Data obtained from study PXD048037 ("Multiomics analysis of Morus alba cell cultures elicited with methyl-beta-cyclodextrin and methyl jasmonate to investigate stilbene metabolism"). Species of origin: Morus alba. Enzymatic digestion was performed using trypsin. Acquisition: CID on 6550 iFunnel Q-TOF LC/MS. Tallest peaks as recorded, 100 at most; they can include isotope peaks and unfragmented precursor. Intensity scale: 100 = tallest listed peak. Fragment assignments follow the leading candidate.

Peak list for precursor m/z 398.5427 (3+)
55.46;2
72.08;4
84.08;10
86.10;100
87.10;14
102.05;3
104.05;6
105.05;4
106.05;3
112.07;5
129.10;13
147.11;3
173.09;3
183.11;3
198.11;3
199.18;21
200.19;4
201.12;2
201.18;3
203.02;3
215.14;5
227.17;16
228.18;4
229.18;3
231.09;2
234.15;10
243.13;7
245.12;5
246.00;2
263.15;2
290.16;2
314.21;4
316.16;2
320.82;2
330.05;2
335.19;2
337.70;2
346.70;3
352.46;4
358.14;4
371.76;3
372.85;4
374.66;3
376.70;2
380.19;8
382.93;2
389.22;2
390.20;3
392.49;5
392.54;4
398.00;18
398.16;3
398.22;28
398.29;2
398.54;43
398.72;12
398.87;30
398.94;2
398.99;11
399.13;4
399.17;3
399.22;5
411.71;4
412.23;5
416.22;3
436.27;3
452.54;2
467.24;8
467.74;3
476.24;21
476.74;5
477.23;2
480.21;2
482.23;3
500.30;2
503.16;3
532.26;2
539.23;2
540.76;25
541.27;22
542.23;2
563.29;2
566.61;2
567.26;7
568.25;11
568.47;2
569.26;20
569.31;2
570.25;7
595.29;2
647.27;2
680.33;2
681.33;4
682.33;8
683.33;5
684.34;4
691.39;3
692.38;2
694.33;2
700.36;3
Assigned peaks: 234.15 -> y2 +SK, 335.19 -> y3 +T, 691.39 -> y6 +KEV, 476.24 -> y8^2+ +EM, 540.76 -> y9^2+ +E, 243.13 -> b2 +IE, 316.16 -> b5^2+ +EMK, 129.10 -> y1-H2O, 467.24 -> y8-H2O^2+, 215.14 -> a2, 392.54 -> p-H2O^3+, 398.54 -> p^3+, 72.08 -> imm(V), 86.10 -> imm(L/I), 104.05 -> imm(M), 87.10 -> imm(L/I) isotope, 398.87 -> p^3+ isotope, 467.74 -> y8-H2O^2+ isotope, 541.27 -> y9^2+ isotope
Top hit: IEEMKEVTSK
Posterior probability: 99%
Modified residues: none; Molecular formula: C50H88N12O19S; Calculated monoisotopic mass: 1192.6009 Da; Precursor error: +4.5 ppm; Bonds covered: 6 of 9; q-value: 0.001; Order taken from the database: E3-M4, E6-V7, S9-K10